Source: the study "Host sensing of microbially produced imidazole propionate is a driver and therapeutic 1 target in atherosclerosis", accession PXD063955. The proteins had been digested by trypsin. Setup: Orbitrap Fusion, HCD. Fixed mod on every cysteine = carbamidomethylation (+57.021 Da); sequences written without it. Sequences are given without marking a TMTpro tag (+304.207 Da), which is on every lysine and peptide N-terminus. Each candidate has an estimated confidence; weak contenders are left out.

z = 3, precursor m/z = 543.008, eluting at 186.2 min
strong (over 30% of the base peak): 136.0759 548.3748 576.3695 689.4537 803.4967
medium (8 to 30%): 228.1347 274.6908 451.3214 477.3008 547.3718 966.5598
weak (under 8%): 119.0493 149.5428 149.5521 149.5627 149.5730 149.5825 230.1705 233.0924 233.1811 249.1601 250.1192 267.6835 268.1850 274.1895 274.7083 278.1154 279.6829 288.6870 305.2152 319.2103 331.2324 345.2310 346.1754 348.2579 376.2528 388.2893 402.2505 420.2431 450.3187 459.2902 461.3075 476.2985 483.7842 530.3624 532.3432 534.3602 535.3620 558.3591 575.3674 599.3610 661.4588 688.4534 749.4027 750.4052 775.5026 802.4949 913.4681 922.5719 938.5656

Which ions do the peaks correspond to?
136.0759: imm(Y)
228.1347: internal LN
250.1192: internal NY-CO
274.6908: y2^2+
278.1154: internal NY
305.2152: whole tag
331.2324: y3^2+
348.2579: a1
376.2528: b1
451.3214: y1
459.2902: b2-H2O
477.3008: b2
530.3624: y2-H2O
548.3748: y2
558.3591: b3-H2O
576.3695: b3
661.4588: y3
689.4537: b4
775.5026: a5
803.4967: b5
938.5656: y5
966.5598: b6

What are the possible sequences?
1. ATVLNYLPK	very high, 99%

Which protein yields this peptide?
Alpha-2-macroglobulin (A2M, Q7SIH1, Bos taurus), residues 814 to 822.

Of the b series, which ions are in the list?
b1, b2, b3, b4, b5 and b6.

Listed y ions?
y1, y2, y3 and y5.